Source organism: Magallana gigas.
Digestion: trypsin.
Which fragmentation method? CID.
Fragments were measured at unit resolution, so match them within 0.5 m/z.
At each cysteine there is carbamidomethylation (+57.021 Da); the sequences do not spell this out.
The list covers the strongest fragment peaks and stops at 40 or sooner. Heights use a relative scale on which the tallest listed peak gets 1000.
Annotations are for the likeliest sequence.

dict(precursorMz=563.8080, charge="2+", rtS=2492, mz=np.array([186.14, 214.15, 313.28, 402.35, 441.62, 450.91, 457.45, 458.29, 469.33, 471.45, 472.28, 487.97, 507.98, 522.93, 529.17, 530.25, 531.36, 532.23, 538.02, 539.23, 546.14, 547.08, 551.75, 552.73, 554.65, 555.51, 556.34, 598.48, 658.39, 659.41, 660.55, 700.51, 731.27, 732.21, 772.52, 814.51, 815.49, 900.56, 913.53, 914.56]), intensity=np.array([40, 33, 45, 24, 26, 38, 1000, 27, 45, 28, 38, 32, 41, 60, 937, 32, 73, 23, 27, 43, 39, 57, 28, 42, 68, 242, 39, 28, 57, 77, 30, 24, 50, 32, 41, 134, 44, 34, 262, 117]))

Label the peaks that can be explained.
472.28 -> y4, 529.17 -> y5 +G, 658.39 -> y6 +E, 814.51 -> y8 +GV, 913.53 -> y9 +V, 457.45 -> y9 2+, 214.15 -> b2 +NV, 313.28 -> b3 +V, 469.33 -> b5 +GV, 598.48 -> b6 +E, 186.14 -> a2, 530.25 -> y5 M+1, 815.49 -> y8 M+1, 914.56 -> y9 M+1

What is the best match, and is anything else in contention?
NVVGVEGEPVK (0.99)

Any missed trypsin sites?
No missed sites.

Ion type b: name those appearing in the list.
b2, b3, b5 and b6.

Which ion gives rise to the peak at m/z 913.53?
The peak at m/z 913.53 is the ion y9, which here means the last 9 residues (VGVEGEPVK), charge 1+.

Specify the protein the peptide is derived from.
Neuroglian (A0A8W8LSE8), residues 264 to 274.